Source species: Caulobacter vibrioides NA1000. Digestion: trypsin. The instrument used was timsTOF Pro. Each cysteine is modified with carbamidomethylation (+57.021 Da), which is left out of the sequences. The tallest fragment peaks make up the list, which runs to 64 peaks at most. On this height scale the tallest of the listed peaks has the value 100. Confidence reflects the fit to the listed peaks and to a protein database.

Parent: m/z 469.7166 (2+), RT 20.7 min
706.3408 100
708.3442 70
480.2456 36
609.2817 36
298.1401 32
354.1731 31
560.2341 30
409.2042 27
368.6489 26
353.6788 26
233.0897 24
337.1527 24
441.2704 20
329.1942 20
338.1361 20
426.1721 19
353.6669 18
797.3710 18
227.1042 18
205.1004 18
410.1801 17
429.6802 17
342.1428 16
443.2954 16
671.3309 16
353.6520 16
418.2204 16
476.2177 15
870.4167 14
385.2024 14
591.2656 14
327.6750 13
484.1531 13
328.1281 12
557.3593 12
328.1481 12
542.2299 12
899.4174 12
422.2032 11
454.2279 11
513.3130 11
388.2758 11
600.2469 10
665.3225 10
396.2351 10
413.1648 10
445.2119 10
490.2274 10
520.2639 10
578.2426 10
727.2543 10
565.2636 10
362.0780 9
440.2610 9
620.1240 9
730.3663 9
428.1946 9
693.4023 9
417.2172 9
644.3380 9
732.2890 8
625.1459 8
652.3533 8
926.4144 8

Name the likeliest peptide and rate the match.
- MTPEAFDK [95%]

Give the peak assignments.
a2 = 205.1004; int. PEA = 298.1401; int. TPE = 328.1481; y6^2 = 353.6788; y3 = 409.2042; int. PEAF = 445.2119; y4 = 480.2456; int. PEAFD = 560.2341; y5-H2O = 591.2656; y5 = 609.2817; y6 = 706.3408

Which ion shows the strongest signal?
The ion y6 accounts for m/z 706.3408: the last 6 residues (PEAFDK), charge 1+.